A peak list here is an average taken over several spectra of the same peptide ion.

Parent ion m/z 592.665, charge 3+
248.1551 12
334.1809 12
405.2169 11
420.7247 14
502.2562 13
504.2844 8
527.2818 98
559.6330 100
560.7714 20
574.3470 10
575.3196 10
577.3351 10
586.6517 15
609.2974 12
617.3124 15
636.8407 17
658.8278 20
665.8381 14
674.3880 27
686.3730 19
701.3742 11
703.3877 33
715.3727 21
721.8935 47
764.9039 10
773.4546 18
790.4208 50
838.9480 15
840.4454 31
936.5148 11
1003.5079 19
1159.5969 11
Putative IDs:
- VPHAVIGVYHENIVTK	secure
PTMs: none
Molecular formula: C82H130N22O22
Calculated mass: 1774.9730 Da
Interpreted peaks:
559.63,y15+++
527.28,y14+++
790.42,y14++
721.89,y13++
703.39,y6
840.45,y7
674.39,b7
715.37,b13++
658.83,b12++
1003.51,y8
686.37,y12++
773.45,b8
636.84,y11++
586.65,parent-H2O+++
838.95,y15++
420.72,y7++
502.26,y8++
248.16,y2
334.18,b3
405.22,b4
1159.60,y10
936.51,b9
764.90,b14++
575.32,int. PHAVIG
574.35,y5
504.28,b5

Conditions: Sample from Zea mays. Fragmented by CID.